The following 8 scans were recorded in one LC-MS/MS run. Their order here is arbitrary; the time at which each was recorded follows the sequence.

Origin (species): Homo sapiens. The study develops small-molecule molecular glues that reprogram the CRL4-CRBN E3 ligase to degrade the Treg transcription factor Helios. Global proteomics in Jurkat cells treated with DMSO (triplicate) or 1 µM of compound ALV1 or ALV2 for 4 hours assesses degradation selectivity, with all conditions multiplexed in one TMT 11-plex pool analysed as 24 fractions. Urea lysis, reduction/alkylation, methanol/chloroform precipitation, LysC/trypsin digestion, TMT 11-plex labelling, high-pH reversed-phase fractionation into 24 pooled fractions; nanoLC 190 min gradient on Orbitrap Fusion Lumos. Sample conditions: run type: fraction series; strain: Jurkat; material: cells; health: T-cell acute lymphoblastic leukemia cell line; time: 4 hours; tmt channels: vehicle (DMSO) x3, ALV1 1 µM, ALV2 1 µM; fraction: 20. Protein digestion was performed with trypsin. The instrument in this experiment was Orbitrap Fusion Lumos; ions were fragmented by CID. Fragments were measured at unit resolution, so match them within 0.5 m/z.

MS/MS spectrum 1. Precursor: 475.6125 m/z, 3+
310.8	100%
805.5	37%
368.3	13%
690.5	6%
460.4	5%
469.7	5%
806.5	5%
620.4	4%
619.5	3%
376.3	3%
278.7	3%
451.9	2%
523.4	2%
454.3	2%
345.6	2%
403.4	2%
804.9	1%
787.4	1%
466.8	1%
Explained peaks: y3^2 (310.8), y4^2 (368.3), y1 (376.3), y6^2 (460.4), p-18^3 (469.7), y2 (523.4), b3 (619.5), y3 (620.4), b4 (690.5), b5 (805.5)
Best hit: [+229.1629]-LYLADPM[+15.9949]K[+229.1629]
Chance of being right: 99%
Retention time: 106.2 min

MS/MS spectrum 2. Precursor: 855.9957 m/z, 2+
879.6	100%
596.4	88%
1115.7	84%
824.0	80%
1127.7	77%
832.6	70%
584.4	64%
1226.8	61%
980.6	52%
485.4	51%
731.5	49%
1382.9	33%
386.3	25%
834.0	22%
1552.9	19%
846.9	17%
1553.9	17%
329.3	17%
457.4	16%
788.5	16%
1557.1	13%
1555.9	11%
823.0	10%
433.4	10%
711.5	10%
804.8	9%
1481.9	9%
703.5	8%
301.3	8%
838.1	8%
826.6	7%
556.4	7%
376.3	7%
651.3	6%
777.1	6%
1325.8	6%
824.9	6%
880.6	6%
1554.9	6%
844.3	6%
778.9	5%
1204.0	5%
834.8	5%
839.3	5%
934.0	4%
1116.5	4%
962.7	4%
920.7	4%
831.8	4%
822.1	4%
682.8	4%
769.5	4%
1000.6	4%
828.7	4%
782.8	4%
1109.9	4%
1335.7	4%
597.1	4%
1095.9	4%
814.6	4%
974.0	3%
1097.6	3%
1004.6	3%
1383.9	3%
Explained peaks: a1 (301.3), b1 (329.3), y1 (376.3), b2 (386.3), y2 (433.4), a3 (457.4), b3 (485.4), a4 (556.4), b4 (584.4), y3 (596.4), a5 (703.5), y4 (711.5), b5 (731.5), b6-18 (814.6), b6 (832.6), p-18^2 (846.9), y6 (879.6), y6 iso1 (880.6), y7-18 (962.7), y7 (980.6), b8 (1000.6), b9-18 (1097.6), b9 (1115.7), y8 (1127.7), y9 (1226.8), y10 (1325.8), b11 (1335.7), y11 (1382.9), y11 iso1 (1383.9)
Best hit: [+229.1629]-VGVVFTPADYGK[+229.1629]
Chance of being right: 99%
Retention time: 147.2 min

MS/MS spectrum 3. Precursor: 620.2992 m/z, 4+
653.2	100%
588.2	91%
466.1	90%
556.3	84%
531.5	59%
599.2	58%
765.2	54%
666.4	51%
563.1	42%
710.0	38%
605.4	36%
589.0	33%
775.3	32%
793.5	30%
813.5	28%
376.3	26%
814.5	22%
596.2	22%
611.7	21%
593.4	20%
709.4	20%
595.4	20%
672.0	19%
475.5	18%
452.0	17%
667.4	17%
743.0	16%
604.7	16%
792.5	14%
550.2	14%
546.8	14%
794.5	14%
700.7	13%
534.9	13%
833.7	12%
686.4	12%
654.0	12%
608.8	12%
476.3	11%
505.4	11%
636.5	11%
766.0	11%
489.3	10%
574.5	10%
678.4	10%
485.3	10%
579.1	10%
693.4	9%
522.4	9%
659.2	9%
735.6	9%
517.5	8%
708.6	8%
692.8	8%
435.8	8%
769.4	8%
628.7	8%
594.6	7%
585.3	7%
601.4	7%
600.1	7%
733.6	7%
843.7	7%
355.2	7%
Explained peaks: b6^2 (466.1), b7^2 (531.5), b13^3 (556.3), y5 (595.4), b15^3 (628.7), b9^2 (636.5), y12^2 (653.2), y6 (666.4), y6 iso1 (667.4), b4 (678.4), y13^2 (709.4), b12^2 (765.2), y14^2 (775.3), b5 (793.5), b5 iso1 (794.5), y7 (813.5), b13^2 (833.7), y15^2 (843.7)
Best hit: [+229.1629]-TSPYDHMLPGAEHFAEYAGR
Chance of being right: 99%
Retention time: 102.8 min

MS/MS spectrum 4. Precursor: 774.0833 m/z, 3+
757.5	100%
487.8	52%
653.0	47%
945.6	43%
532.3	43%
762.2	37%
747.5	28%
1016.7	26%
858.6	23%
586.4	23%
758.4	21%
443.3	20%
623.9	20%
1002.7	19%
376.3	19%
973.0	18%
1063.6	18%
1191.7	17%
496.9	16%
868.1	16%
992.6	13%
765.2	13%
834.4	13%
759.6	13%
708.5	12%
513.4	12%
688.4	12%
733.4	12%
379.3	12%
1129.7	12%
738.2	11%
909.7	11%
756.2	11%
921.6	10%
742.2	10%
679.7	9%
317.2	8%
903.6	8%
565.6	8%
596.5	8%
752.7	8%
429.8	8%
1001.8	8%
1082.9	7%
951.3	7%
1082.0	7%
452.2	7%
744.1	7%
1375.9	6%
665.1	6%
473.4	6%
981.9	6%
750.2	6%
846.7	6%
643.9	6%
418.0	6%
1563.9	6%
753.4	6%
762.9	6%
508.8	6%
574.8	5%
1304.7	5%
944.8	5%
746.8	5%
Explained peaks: b1 (317.2), y1 (376.3), y4^2 (379.3), y5^2 (429.8), a3 (443.3), y6^2 (473.4), y7^2 (508.8), y2 (513.4), b9^2 (532.3), y8^2 (565.6), b4 (586.4), b10^2 (596.5), b11-18^2 (643.9), b11^2 (653.0), y10^2 (665.1), b12-18^2 (679.7), b12^2 (688.4), b5 (733.4), y12^2 (744.1), y4 (757.5), y4 iso1 (758.4), b6 (834.4), y5 (858.6), y14^2 (868.1), b7-18 (903.6), b7 (921.6), y6 (945.6), b17^2 (973.0), b8 (992.6), y17^2 (1002.7), y7 (1016.7), b9 (1063.6), y8 (1129.7), b10 (1191.7), b11 (1304.7), b12 (1375.9), b14 (1563.9)
Best hit: [+229.1629]-SPGDFTSAAQLASTPFHK[+229.1629]
Chance of being right: 99%
Retention time: 140.5 min

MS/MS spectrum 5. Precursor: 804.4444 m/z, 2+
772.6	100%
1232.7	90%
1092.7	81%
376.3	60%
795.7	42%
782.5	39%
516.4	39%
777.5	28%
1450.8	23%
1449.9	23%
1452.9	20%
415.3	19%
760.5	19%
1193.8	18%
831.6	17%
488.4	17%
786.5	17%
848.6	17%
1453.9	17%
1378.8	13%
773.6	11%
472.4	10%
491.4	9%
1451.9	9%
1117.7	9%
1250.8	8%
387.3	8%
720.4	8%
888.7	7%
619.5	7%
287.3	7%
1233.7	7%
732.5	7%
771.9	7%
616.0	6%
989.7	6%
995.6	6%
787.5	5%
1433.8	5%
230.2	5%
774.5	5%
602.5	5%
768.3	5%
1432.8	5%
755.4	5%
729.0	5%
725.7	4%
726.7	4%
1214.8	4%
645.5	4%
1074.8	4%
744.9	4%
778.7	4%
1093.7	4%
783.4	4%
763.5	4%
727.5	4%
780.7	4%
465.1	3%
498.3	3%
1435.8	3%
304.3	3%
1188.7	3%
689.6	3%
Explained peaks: b1 (287.3), y1 (376.3), a2 (387.3), b2 (415.3), a3 (488.4), y2 (491.4), b3 (516.4), y3-17 (602.5), y3 (619.5), y4 (720.4), a5 (732.5), b5 (760.5), y5 (777.5), y5 iso1 (778.7), p-18^2 (795.7), b6 (831.6), y6 (848.6), b7 (888.7), b8 (989.7), y7 (995.6), y8-18 (1074.8), y8 (1092.7), y8 iso1 (1093.7), b9 (1117.7), y9 (1193.8), b10-18 (1214.8), b10 (1232.7), b10 iso1 (1233.7)
Best hit: [+229.1629]-GQTPFAGTQDK[+229.1629]
Chance of being right: 99%
Retention time: 50.1 min

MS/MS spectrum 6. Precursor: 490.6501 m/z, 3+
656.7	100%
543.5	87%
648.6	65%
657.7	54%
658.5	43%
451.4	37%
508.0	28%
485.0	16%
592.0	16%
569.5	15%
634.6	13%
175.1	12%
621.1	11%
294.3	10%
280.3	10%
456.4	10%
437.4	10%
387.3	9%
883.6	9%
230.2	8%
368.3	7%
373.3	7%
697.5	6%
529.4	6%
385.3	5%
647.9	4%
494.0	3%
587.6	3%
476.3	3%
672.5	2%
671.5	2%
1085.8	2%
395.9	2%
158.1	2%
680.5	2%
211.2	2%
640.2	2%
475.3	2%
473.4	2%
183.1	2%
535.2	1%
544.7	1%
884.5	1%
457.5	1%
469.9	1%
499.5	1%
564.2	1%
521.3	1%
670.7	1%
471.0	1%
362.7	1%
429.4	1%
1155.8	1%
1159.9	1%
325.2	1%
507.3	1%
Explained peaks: y1-17 (158.1), y1 (175.1), b1^2 (294.3), y3-17 (368.3), y3 (385.3), b2^2 (387.3), b3^2 (451.4), y4 (456.4), y4 iso1 (457.5), p-18^3 (485.0), b4^2 (508.0), b5^2 (543.5), y5 (569.5), b1 (587.6), b6^2 (592.0), b7^2 (648.6), y6 (697.5), y7 (883.6), y7 iso1 (884.5), b5 (1085.8)
Best hit: [+229.1629]-K[+229.1629]WQLAPLR
Chance of being right: 99%
Retention time: 100.3 min

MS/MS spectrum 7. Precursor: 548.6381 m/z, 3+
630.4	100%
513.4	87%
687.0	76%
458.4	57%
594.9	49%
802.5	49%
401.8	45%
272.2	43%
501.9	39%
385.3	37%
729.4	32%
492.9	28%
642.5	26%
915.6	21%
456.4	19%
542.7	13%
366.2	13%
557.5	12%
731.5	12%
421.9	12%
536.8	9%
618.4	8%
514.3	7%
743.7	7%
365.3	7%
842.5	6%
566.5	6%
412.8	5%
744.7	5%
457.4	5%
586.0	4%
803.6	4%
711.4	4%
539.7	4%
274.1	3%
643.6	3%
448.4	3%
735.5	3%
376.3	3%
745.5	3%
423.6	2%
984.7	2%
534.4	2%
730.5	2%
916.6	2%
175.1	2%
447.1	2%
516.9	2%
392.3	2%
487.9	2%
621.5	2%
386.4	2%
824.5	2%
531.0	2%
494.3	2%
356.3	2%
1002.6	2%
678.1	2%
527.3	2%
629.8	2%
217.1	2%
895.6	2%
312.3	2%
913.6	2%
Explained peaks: y1 (175.1), y2 (272.2), y7^2 (365.3), b4^2 (366.2), y3 (385.3), y3 iso1 (386.4), b5^2 (401.8), y8-18^2 (412.8), y8^2 (421.9), y4 (456.4), b6^2 (458.4), b7-18^2 (492.9), b7^2 (501.9), y5 (513.4), y5 iso1 (514.3), p-18^3 (542.7), b8-18^2 (557.5), b8^2 (566.5), b9-18^2 (586.0), b9^2 (594.9), b3 (618.4), b10-18^2 (621.5), b10^2 (630.4), y6 or y12^2 (642.5), b11^2 (687.0), y7 (729.4), y7 iso1 (730.5), b4 (731.5), b12^2 (735.5), b5 (802.5), b5 iso1 (803.6), y8-18 (824.5), y8 (842.5), y9 (913.6), b6 (915.6), b6 iso1 (916.6), b7-18 (984.7), b7 (1002.6)
Best hit: [+229.1629]-MQELALSEGALPR
Chance of being right: 99%
Retention time: 130.6 min

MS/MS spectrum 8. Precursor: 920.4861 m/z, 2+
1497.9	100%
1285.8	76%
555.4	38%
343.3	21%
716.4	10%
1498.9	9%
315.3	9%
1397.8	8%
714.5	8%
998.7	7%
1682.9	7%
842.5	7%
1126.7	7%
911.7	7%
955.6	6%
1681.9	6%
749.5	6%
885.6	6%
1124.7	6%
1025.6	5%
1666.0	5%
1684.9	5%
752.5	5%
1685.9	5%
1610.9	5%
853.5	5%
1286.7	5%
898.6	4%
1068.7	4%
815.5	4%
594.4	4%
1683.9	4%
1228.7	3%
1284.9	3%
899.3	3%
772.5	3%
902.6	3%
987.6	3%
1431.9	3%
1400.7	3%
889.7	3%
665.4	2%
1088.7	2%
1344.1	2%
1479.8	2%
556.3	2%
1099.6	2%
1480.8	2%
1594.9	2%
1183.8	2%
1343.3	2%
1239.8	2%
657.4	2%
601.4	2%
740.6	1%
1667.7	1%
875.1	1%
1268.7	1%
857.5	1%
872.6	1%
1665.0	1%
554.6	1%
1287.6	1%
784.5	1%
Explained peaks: a1 (315.3), b1 (343.3), b3 (555.4), b4-18 (594.4), y5 (657.4), y6 (714.5), y13^2 (749.5), b5 (772.5), y7 (842.5), b6 (885.6), p-18^2 (911.7), y8 (955.6), b7 (998.7), y9 (1068.7), b8 (1126.7), b9 (1183.8), y10 (1228.7), b10 (1284.9), y11 (1285.8), y11 iso1 (1286.7), y12 (1400.7), b11 (1431.9), y13-18 (1479.8), y13 (1497.9), y13 iso1 (1498.9), b12 (1594.9), b13 (1666.0)
Best hit: [+229.1629]-LPDGC[+57.0215]LLQGTFYAR
Chance of being right: 99%
Retention time: 168.0 min